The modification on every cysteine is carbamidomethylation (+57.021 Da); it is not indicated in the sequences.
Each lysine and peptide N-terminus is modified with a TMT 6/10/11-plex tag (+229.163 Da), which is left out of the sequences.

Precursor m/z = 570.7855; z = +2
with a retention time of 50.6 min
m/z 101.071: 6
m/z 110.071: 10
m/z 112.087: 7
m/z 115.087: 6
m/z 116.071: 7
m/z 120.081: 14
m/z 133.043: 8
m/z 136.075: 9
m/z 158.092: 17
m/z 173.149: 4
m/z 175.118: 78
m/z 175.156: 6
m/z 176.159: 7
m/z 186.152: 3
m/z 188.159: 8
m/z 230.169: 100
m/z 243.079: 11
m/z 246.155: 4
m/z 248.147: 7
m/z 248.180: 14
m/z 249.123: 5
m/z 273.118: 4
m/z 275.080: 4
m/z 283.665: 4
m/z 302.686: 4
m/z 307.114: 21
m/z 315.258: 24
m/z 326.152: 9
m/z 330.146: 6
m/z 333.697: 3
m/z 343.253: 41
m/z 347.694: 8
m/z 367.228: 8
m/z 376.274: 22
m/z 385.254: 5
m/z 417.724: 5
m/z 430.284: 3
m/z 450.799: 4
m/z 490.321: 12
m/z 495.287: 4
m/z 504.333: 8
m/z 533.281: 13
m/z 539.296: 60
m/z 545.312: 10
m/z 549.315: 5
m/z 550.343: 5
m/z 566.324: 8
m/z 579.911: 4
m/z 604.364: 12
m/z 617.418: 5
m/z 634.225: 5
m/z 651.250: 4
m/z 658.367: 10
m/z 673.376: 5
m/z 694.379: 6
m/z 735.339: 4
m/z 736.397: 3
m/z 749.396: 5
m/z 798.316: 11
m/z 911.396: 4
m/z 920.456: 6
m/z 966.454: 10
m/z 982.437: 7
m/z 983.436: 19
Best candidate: LFNCSDR
Confidence: high
Modified residues: only the fixed ones
Precursor error: -2.8 ppm
Share of listed intensity explained: 46%
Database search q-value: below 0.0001
From protein: DNA-directed RNA polymerase I subunit RPA2 (Polr1b, P70700)
Observed mass: 1139.556 Da
Order taken from the database: C4-D6
Assignments: 175.12 = y(1) | 651.25 = y(5) | 798.32 = y(6) | 343.25 = b(1) | 490.32 = b(2) | 604.36 = b(3) | 966.45 = b(6) | 158.09 = y(1)-NH3 | 273.12 = y(2)-NH3 | 634.23 = y(5)-NH3 | 315.26 = a(1) | 112.09 = immonium R-NH3 | 120.08 = immonium F | 133.04 = immonium C(cam) | 230.17 = tag ion

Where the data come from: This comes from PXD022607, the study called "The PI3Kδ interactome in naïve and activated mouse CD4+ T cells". The specimen is from Mus musculus. Experimental condition: material: CD4+ T cell blasts; extract: streptavidin affinity purification; mixed: p110δ-AviTag vs control pull-down, unstimulated vs TCR-stimulated. Proteins were digested with trypsin. Acquisition: HCD on Q Exactive Plus.